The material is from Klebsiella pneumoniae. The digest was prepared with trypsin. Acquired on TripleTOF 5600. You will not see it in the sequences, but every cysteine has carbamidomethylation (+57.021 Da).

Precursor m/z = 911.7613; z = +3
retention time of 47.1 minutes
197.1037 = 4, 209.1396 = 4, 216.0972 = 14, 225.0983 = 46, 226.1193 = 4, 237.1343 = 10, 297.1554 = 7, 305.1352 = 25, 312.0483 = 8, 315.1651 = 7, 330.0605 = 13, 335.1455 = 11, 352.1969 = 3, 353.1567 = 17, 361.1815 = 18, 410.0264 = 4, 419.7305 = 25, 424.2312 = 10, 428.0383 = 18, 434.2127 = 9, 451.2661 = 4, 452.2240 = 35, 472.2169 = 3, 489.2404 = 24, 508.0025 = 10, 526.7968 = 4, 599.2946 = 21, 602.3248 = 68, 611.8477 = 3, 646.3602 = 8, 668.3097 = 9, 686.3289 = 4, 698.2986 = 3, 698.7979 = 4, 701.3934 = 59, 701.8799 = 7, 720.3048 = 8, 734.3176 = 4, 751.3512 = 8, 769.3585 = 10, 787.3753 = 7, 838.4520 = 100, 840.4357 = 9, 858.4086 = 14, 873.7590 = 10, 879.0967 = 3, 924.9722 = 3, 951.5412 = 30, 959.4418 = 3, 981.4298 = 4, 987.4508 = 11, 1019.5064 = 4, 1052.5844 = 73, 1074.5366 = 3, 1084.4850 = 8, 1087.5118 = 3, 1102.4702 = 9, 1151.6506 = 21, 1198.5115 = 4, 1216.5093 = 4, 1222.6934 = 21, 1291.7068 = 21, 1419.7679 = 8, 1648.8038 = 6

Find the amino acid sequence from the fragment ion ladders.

Precursor m/z = 911.7613, charge = 3+, neutral mass = 2732.262 Da.

Take water plus a proton (19.018) as the start and read the y series from the C-terminus:
y? 361.1815: +342.1637 = a gap that may be R + W (this step gives no order)
y? 489.2404: +128.0589 = Q
y? 602.3248: +113.0844 = L/I
y? 701.3934: +99.0686 = V
y? 838.4520: +137.0586 = H
y? 951.5412: +113.0892 = L/I
y? 1052.5844: +101.0432 = T
y? 1151.6506: +99.0662 = V
y? 1222.6934: +71.0428 = A
Gap from the last y ion to MH+: 1510.58 = a stretch that the mass alone does not identify

b ions: N-terminus first, starting mass one proton (1.007):
b2 225.0983: +224.0910 = a gap that may be H + S (this step gives no order)
b3 353.1567: +128.0584 = Q
b4 452.2240: +99.0673 = V
b5 599.2946: +147.0706 = F
b6 686.3289: +87.0343 = S
b7 787.3753: +101.0464 = T
b8 858.4086: +71.0333 = A
b9 987.4508: +129.0422 = E
b10 1102.4702: +115.0194 = D

b 1102.4702 plus y 1222.6934 differs from the neutral mass plus two protons by 409.11 = a stretch that the mass alone does not identify

Together the steps give (224.0910 Da)QVFSTAED(409.11 Da)AVTLHVLQ(342.1637 Da), with each open stretch written as its mass. Read L as L or I.

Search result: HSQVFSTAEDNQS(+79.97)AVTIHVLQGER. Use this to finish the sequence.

Gap 224.0910 -> HS (224.091)
Gap 409.11 -> NQS(+79.97) (409.100)
Gap 342.1637 -> GER (342.165)
Total: 2732.256 Da calculated, 2732.262 Da from the precursor.

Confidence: 99%
Identified fragments:
- y3, 361.18
- y4, 489.24
- y5, 602.32
- y6, 701.39
- y7, 838.45
- y7 2+, 419.73
- y8, 951.54
- y9, 1052.58
- y9 2+, 526.80
- y10, 1151.65
- y11, 1222.69
- y11 2+, 611.85
- b2, 225.10
- b3, 353.16
- b4, 452.22
- b5, 599.29
- b6, 686.33
- b7, 787.38
- b8, 858.41
- b9, 987.45
- b10, 1102.47
- y4-NH3, 472.22
- y12-H3PO4, 1291.71
- y12-H3PO4 2+, 646.36
- y13-H3PO4, 1419.77
- b3-H2O, 335.15
- b4-H2O, 434.21
- b6-H2O, 668.31
- b7-H2O, 769.36
- b11-H2O, 1198.51
- a2, 197.10
- a4, 424.23
- precursor-H3PO4 3+, 879.10
- internal HV-CO, 209.14
- internal SQ, 216.10
- internal HV, 237.13
- internal SQV-H2O, 297.16
- internal SQV, 315.17
- internal TIH, 352.20
- internal VTIH, 451.27